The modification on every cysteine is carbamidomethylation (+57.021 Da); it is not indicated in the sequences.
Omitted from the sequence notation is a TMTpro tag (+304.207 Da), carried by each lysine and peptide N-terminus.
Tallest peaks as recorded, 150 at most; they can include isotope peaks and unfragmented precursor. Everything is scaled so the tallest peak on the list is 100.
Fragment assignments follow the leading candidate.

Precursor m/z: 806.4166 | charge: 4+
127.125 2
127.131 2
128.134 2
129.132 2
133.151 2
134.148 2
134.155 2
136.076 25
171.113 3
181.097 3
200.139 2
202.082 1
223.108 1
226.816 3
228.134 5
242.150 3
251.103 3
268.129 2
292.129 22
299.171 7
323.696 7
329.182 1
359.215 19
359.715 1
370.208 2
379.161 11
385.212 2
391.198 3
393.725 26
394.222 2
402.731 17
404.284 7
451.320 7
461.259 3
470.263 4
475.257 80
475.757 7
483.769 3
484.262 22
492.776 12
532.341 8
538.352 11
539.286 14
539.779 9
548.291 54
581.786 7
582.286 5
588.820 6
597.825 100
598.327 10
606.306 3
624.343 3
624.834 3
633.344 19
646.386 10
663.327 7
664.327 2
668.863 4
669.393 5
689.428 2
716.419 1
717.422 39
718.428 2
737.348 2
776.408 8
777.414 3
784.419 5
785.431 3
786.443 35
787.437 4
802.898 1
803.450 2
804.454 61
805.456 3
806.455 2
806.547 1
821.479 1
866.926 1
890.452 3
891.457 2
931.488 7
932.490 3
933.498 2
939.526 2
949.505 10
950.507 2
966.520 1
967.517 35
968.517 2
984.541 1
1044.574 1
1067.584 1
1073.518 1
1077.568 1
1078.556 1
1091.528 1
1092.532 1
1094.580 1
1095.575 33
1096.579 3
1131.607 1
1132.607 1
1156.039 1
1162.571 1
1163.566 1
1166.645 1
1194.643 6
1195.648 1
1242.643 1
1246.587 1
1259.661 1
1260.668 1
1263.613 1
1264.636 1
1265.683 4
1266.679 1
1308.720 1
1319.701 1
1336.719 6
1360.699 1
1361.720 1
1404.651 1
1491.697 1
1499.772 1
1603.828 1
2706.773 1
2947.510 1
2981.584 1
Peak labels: y1 +K (451.320); y2 +S (538.352); y3 +M (669.393); y4 +D (784.419); y5 +F (931.488); y6 +I (1044.574); y7 +S (1131.607); y8 +Q (1259.661); y9 +T (1360.699); b3 +DAN[Deamidated] (606.306); b4 +G (663.327); b5 +I (776.408); b6 +N (890.452); b8 +SN (1091.528); b9 +A (1162.571); b10 +T (1263.613); y8-NH3 (1242.643); b8-H2O (1073.518); b10-NH3 (1246.587); b12-NH3 (1404.651); b13-NH3 (1491.697); reporter (127.125); reporter (127.131); reporter (128.134); reporter (129.132); reporter (133.151); reporter (134.148); reporter (134.155); b4 13C (664.327); b5 13C (777.414); b6 13C (891.457); y5 13C (932.490); y5 13C2 (933.498); b8 13C (1092.532); y7 13C (1132.607); b9 13C (1163.566); y8 13C (1260.668)
Peptide call: DAN[Deamidated]GINSNATSASLQLTQSIFDMSK
Confidence in the match: 0.85
Modifications: deamidation on N3
Formula: C124[13C]14H226N32[15N]4O49S
Monoisotopic mass: 3221.6371 Da
Precursor mass error: +0.1 ppm
Explained intensity: 10%
Precursor neutral mass: 3221.637 Da

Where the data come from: Digestion protease: trypsin. Spectrometer: Orbitrap Fusion Lumos.